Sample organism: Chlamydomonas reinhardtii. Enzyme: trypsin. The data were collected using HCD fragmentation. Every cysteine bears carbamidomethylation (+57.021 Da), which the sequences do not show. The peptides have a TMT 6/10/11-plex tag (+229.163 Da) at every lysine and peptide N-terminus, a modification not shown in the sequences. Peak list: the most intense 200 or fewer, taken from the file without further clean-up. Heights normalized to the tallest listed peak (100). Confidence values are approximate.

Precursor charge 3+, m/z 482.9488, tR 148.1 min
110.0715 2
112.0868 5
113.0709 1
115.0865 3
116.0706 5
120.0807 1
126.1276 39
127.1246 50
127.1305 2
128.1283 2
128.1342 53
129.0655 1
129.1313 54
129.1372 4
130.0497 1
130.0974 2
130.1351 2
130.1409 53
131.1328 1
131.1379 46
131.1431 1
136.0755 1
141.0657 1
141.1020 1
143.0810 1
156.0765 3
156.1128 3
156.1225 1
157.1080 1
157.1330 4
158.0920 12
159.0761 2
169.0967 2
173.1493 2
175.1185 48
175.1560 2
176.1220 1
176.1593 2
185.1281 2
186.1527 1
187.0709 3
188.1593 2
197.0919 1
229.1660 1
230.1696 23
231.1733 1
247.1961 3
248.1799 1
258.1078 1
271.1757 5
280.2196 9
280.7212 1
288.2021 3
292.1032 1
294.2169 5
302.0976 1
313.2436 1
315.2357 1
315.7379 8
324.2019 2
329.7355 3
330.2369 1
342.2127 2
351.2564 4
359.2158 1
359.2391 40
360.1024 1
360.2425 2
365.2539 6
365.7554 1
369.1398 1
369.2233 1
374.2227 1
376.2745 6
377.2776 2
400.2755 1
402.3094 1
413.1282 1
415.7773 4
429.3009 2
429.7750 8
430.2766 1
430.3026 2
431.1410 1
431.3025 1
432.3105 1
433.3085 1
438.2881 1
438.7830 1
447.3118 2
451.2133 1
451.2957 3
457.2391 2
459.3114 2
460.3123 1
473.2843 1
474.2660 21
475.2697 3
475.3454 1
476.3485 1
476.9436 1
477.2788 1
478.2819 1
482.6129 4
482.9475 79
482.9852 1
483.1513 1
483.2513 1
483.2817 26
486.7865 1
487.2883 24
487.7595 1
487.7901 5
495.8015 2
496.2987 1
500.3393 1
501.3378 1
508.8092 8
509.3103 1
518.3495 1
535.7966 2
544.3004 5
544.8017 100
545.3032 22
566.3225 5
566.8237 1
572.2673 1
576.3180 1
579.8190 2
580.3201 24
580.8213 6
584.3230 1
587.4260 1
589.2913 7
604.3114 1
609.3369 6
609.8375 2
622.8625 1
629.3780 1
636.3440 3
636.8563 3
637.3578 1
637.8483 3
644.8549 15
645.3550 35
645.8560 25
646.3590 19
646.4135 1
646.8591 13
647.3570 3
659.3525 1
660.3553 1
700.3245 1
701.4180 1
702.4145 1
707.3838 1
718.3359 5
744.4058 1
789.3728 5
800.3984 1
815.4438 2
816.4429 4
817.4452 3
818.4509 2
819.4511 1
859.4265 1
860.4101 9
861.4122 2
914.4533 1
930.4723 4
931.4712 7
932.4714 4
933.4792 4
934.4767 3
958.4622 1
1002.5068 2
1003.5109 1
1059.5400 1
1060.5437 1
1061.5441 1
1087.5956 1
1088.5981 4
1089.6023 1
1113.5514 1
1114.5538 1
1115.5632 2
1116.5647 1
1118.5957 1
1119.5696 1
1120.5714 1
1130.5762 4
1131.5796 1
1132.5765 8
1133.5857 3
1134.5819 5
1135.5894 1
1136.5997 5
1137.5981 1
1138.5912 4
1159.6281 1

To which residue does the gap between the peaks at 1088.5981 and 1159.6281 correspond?
The separation is 71.0300, consistent with alanine (A) at residue mass 71.0371.

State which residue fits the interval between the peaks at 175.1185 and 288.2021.
The match is leucine or isoleucine (L/I): gap 113.0836, residue mass 113.0841.

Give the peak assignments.
112.0868,R-17 immonium
115.0865,internal AA-28
126.1276,tag reporter
127.1246,tag reporter
127.1305,tag reporter
128.1283,tag reporter
128.1342,tag reporter
129.1313,tag reporter
129.1372,tag reporter
130.1351,tag reporter
130.1409,tag reporter
131.1328,tag reporter
131.1379,tag reporter
131.1431,tag reporter
143.0810,internal AA
157.1080,y1-18
157.1330,internal AL-28
158.0920,y1-17
159.0761,internal DA-28
175.1185,y1
176.1220,y1 iso1
185.1281,internal AL
187.0709,internal DA
230.1696,whole tag
231.1733,whole tag iso1
271.1757,y2-17
288.2021,y2
294.2169,b1^2
302.0976,internal DDA
329.7355,b2^2
330.2369,b2^2 iso1
342.2127,y3-17
359.2391,y3
360.1024,internal EDD
360.2425,y3 iso1
365.2539,b3^2
365.7554,b3^2 iso1
429.7750,b4^2
430.2766,b4^2 iso1
431.1410,internal AEDD
457.2391,y4-17
474.2660,y4
475.2697,y4 iso1
476.9436,precursor-18^3
477.2788,precursor-18^3 iso1
478.2819,b5-18^2
482.9475,precursor^3
487.2883,b5^2
487.7901,b5^2 iso1
535.7966,b6-18^2
544.8017,b6^2
545.3032,b6^2 iso1
572.2673,y5-17
580.3201,b7^2
580.8213,b7^2 iso1
587.4260,b1
589.2913,y5
636.8563,b8^2
637.3578,b8^2 iso1
700.3245,y6-18
718.3359,y6
789.3728,y7
860.4101,y8
861.4122,y8 iso1
1088.5981,b6
1089.6023,b6 iso1
1159.6281,b7

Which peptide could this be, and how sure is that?
KAAEDDALR (prob. 99%)

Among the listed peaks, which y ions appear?
y1, y2, y3, y4, y5, y6, y7 and y8.

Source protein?
EF-hand domain-containing protein (CHLRE_12g509350v5, A0A2K3D2Q7), residues 23 to 31.

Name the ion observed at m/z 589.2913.
At m/z 589.2913 the ion is y5, which denotes the last 5 residues (DDALR), charge 1+.